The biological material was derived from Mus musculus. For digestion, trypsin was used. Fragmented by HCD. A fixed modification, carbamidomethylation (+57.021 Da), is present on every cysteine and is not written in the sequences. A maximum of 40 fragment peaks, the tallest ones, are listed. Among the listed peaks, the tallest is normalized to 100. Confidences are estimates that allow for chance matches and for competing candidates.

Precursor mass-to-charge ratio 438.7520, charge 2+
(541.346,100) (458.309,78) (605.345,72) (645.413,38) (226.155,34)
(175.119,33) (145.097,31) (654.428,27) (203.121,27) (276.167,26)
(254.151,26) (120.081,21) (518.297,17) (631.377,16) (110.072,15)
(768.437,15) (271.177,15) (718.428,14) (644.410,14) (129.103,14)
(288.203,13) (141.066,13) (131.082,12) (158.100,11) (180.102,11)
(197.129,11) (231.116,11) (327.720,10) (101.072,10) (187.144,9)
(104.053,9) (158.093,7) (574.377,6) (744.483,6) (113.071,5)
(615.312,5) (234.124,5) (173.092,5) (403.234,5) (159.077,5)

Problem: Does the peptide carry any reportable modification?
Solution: Yes, it has oxidation on M4.

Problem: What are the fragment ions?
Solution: y5-CH4SO = 541.346, y4 = 458.309, y5 = 605.345, y1 = 175.119, y6-CH4SO = 654.428, b3-H2O = 254.151, y2-NH3 = 271.177, y6 = 718.428, y2 = 288.203, b2-H2O = 141.066, a2 = 131.082, immonium M = 104.053, y1-NH3 = 158.093, b2 = 159.077

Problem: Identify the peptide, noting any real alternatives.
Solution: GTIM[Oxidation]GILR
Match probability: 99%
Other possibilities: none